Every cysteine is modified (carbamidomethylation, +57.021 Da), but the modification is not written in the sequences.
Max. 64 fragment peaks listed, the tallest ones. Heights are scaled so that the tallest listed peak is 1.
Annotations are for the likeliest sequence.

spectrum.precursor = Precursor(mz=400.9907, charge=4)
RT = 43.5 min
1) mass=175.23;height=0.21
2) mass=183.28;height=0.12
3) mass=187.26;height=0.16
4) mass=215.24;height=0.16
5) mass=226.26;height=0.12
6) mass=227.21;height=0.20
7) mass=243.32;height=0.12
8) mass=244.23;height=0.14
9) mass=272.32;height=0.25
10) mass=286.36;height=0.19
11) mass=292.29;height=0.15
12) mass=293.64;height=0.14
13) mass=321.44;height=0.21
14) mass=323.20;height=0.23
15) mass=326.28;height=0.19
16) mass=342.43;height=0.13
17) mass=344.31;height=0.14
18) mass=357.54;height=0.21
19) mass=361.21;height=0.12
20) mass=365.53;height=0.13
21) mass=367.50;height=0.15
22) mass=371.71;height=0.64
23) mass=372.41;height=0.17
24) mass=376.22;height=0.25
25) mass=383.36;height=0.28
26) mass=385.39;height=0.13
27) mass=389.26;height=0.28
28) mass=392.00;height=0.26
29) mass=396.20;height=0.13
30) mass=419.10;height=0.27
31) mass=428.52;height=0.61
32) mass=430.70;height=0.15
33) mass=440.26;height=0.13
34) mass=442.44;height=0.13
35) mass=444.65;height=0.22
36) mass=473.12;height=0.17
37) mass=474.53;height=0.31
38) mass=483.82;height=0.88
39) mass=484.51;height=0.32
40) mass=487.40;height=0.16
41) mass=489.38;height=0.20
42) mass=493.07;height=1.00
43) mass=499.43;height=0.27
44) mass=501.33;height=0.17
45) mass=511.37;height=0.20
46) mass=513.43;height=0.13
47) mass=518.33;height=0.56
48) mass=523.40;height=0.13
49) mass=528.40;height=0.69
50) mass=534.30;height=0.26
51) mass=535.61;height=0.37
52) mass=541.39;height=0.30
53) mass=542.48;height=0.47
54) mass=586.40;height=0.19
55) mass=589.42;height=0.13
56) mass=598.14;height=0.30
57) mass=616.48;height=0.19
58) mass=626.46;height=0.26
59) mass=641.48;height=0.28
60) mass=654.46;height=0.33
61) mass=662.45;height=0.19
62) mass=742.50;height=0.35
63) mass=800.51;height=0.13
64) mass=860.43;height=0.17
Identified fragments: y_1 175.23; y_2 272.32; b_2 292.29; y_5++ 321.44; y_6++ 371.71; b_3 389.26; y_7++ 428.52; y_8++ 493.07; y_4-NH3 511.37; b_4 518.33; y_4 528.40; y_9++ 542.48; y_5 641.48; y_6 742.50
First choice: KYPEVELTIKKPR - very strong
Calculated monoisotopic mass: 1599.9348 Da | Matched intensity: 36% | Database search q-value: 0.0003 | Taxon: Pogona vitticeps | Observed mass: 1599.934 Da

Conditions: Species: Pogona vitticeps. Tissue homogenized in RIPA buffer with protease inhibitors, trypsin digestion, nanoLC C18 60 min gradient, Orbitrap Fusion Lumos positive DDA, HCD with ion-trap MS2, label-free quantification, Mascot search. The digestion used trypsin. The data come from Orbitrap Fusion Lumos. The fragment scans are low resolution (about ±0.5 m/z).